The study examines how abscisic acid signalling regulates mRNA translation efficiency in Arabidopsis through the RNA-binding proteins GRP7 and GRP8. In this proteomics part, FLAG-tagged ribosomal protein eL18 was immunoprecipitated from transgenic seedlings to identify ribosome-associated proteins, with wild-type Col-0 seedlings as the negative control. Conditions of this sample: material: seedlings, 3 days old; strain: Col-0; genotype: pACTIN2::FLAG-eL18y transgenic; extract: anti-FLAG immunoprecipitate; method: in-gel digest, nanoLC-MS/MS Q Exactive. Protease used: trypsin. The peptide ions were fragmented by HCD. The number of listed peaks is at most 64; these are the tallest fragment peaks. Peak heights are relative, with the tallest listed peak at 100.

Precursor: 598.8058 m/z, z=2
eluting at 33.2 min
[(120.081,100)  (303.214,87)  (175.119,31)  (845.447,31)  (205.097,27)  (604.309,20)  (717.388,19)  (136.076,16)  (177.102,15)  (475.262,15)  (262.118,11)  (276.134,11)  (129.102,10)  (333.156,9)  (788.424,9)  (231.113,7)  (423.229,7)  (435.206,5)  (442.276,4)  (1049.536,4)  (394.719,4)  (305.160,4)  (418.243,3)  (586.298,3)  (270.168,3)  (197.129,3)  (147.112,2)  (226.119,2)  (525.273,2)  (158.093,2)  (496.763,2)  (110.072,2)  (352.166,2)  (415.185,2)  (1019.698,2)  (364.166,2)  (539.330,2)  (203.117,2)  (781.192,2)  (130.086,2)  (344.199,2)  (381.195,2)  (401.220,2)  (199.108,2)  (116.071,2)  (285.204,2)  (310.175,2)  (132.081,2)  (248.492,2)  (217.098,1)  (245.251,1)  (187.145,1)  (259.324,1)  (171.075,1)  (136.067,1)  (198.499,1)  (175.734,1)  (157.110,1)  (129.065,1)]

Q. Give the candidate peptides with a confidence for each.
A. FGFGALEGDKR (near certain)

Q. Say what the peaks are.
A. F immonium at 120.081; y2 at 303.214; y1 at 175.119; y8 at 845.447; b2 at 205.097; y5 at 604.309; y6 at 717.388; a2 at 177.102; y4 at 475.262; internal GFG at 262.118; internal FGA at 276.134; internal GFGA at 333.156; y7 at 788.424; y8²⁺ at 423.229; y10 at 1049.536; y7²⁺ at 394.719; y3 at 418.243; y5-H2O at 586.298; y10²⁺ at 525.273; y1-NH3 at 158.093; y9²⁺ at 496.763; b3 at 352.166; internal LEGD at 415.185; y2-H2O at 285.204; y1-H2O at 157.110; internal GA at 129.065

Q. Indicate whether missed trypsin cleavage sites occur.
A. The peptide has 1, after K10.

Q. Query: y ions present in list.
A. y1, y2, y3, y4, y5, y6, y7, y8, y9 and y10.

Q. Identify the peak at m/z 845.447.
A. m/z: 845.447 | Ion: y8 | Description: the last 8 residues (GALEGDKR), charge 1+